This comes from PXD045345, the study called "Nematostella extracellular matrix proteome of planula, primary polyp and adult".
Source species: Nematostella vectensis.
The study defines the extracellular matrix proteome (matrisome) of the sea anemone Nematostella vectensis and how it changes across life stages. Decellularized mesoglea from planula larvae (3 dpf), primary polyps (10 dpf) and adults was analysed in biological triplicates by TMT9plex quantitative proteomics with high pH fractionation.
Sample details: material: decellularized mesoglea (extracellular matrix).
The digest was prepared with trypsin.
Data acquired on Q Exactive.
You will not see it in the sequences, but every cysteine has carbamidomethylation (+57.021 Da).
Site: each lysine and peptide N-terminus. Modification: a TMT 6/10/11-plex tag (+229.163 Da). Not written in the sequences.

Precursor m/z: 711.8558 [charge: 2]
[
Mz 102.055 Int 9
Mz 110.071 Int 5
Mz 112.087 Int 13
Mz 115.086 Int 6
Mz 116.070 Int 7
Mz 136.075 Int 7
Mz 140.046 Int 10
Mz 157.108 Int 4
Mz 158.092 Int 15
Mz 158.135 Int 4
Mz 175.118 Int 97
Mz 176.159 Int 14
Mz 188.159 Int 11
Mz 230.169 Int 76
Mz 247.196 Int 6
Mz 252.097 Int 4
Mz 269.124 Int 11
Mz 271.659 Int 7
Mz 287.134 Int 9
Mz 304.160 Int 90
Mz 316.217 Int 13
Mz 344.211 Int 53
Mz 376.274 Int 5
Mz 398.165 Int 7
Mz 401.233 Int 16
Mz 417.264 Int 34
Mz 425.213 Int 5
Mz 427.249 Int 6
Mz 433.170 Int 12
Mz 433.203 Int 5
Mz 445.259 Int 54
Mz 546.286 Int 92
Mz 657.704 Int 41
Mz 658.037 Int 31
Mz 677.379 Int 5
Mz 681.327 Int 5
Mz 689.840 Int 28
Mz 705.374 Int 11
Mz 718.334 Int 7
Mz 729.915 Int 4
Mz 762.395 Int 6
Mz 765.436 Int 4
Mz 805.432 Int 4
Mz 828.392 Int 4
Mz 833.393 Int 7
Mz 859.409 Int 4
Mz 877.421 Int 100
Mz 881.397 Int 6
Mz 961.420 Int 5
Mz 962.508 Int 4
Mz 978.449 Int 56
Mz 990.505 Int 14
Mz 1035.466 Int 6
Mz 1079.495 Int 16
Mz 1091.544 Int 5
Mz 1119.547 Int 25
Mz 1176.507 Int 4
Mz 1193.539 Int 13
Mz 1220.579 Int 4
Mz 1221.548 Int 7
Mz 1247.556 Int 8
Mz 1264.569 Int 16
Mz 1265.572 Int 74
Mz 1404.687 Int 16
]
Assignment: NTPYGDIEER
Certainty: 0.99
Elemental formula: C58[13C]4H96N15[15N]O22; Precursor error: -1.3 ppm; Backbone bonds with an ion: 9 of 9; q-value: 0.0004; Source protein: Polypeptide N-acetylgalactosaminyltransferase (NEMVEDRAFT_v1g210694, A7SDQ3); Location: 409-418; Species: Nematostella vectensis; Order taken from the database: none
Fragment annotation:
Imm-E 102.055
Imm-R-17 112.087
Imm-Y 136.075
y1-18 157.108
y1-17 158.092
y1 175.118
whole tag 230.169
y2-17 287.134
y2 304.160
a1 316.217
b1 344.211
a2 417.264
b2-18 427.249
internal PYGD 433.170
y3 433.203
b2 445.259
y4 546.286
a4 677.379
b4 705.374
y6 718.334
b5 762.395
b6-18 859.409
b6 877.421
y7 881.397
y8-17 961.420
a7 962.508
y8 978.449
b7 990.505
y9 1079.495
b8 1119.547